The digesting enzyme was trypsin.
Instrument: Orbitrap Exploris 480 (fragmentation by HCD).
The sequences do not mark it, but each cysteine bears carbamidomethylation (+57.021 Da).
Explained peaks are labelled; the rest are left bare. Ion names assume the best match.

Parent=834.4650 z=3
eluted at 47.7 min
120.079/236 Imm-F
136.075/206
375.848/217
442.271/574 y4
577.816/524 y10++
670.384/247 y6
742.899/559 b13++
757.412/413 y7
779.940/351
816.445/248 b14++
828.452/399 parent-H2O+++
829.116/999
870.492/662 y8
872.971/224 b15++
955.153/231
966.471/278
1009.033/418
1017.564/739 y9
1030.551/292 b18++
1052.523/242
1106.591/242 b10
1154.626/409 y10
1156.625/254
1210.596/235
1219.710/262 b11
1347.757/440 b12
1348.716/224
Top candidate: RPLQLNAQGQLQHFLSLDGLPR
Assignment confidence: probable
Intensity explained: 64%
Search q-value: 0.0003
Order taken from the database: R1-Q10, L17-D18, G19-R22